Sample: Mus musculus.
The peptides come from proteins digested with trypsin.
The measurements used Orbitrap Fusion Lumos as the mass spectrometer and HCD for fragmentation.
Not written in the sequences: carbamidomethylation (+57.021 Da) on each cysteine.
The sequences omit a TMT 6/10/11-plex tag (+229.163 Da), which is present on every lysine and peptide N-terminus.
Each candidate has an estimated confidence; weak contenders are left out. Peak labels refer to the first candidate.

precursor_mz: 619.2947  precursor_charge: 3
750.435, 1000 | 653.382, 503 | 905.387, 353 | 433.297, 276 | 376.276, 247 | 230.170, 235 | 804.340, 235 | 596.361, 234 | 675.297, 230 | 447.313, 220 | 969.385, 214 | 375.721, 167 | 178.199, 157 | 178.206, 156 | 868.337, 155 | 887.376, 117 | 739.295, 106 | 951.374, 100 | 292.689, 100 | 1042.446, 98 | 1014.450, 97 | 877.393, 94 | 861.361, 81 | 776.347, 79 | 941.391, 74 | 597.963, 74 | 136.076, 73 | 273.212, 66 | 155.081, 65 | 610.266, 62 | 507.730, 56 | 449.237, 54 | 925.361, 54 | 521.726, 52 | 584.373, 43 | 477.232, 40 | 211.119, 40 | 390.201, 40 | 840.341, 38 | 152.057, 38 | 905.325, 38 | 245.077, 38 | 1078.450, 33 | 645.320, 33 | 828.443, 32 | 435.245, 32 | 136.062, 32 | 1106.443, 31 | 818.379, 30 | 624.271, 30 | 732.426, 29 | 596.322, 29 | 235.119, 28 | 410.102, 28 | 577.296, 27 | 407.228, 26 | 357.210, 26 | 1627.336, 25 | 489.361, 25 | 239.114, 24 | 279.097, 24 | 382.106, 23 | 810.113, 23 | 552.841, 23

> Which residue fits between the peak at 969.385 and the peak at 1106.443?
Delta = 137.058; match: histidine (H) (residue mass 137.059).

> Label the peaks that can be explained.
136.08 -> immonium Y; 155.08 -> internal-PG; 211.12 -> internal-TH-CO; 230.17 -> whole tag; 235.12 -> internal-HP; 239.11 -> internal-TH; 245.08 -> internal-DE; 375.72 -> y(5)^2+; 376.28 -> y(1); 390.20 -> b(1); 433.30 -> y(2); 449.24 -> a(2); 477.23 -> b(2); 596.36 -> y(3); 597.96 -> precursor-CH4SO^3+; 624.27 -> b(3); 653.38 -> y(4); 675.30 -> b(4)-CH4SO; 739.30 -> b(4); 750.44 -> y(5); 804.34 -> b(5)-CH4SO; 840.34 -> a(5); 868.34 -> b(5); 905.39 -> b(6)-CH4SO; 941.39 -> a(6); 951.37 -> b(6)-H2O; 969.39 -> b(6); 1042.45 -> b(7)-CH4SO; 1078.45 -> a(7); 1106.44 -> b(7)

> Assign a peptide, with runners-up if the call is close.
CSM[Oxidation]DETHPGYGK
Estimated confidence: 99%

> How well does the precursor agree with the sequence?
The m/z calculates to 619.2955, so the error is -1.3 ppm.

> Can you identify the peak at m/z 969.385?
Assignment for m/z 969.385: b(6), i.e. the first 6 residues (CSMDET), charge 1+.

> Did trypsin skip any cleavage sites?
There are none.

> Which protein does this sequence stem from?
Phosphorylase b kinase gamma catalytic chain, liver/testis isoform (Phkg2, Q9DB30), residues 201 to 212.